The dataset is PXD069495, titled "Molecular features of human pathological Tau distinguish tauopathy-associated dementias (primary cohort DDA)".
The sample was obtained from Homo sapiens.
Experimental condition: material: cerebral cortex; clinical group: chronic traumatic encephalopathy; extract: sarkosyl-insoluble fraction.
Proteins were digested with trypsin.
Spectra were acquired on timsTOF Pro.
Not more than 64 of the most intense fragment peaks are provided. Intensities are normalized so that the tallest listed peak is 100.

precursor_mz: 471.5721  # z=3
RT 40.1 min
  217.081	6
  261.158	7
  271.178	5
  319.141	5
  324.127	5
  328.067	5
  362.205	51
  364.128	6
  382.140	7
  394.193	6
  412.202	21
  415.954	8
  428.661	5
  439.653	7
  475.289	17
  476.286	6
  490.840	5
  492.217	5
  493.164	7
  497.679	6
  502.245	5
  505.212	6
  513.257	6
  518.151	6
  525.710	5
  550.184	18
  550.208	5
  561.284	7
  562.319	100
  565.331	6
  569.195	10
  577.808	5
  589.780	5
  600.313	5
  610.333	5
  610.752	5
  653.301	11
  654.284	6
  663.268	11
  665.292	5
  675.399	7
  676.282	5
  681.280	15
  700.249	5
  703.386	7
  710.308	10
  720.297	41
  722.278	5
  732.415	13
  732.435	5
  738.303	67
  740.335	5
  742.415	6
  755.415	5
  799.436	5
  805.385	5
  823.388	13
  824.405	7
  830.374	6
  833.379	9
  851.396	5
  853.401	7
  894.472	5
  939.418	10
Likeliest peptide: EDHEGLGISITGGK (99%)
Theoretical neutral mass: 1411.6943 Da; Bond coverage: 7 of 13; Source protein: Golgi-associated PDZ and coiled-coil motif-containing protein (GOPC, Q9HD26); Taxon: Homo sapiens; Neutral mass: 1411.694 Da
Assignments: 261.158 y3, 362.205 y4, 475.289 y5, 562.319 y6, 675.399 y7, 732.415 y8, 382.140 b3, 681.280 b6, 738.303 b7, 851.396 b8, 364.128 b3-18, 493.164 b4-18, 550.184 b5-18, 663.268 b6-18, 720.297 b7-18, 833.379 b8-18, 217.081 a2, 710.308 a7